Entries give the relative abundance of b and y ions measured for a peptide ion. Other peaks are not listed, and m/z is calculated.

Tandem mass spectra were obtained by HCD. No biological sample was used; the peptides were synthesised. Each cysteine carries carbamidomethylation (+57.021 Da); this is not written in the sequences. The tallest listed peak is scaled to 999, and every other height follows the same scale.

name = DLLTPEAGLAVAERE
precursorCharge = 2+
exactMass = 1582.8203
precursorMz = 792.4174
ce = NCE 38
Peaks
{148.060, 20} y1, {229.118, 769} b2, {304.162, 140} y2, {342.202, 190} b3, {433.204, 40} y3, {443.250, 100} b4, {504.241, 130} y4, {571.296, 50} y11^2+
{603.310, 100} y5, {674.347, 200} y6, {787.431, 80} y7, {844.452, 250} y8, {915.489, 400} y9, {1044.532, 160} y10, {1141.585, 999} y11, {1242.632, 120} y12
{1355.717, 20} y13

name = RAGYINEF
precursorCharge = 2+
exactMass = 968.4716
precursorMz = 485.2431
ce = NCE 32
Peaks
{166.086, 509} y1, {285.167, 70} b3, {295.129, 20} y2, {402.704, 20} b7^2+, {409.172, 10} y3, {448.230, 999} b4, {561.314, 470} b5, {675.357, 689} b6
{804.400, 380} b7

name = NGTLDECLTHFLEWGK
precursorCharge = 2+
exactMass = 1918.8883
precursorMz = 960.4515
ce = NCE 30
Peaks
{147.113, 160} y1, {172.072, 80} b2, {204.134, 619} y2, {273.119, 480} b3, {390.214, 999} y3, {501.230, 240} b5, {519.256, 460} y4, {632.340, 140} y5
{779.409, 380} y6, {824.395, 100} y13^2+, {903.388, 100} b8, {916.468, 440} y7, {1017.515, 460} y8, {1130.599, 300} y9, {1288.563, 140} b11, {1290.630, 320} y10
{1401.647, 100} b12, {1419.673, 280} y11, {1530.689, 240} b13, {1534.699, 440} y12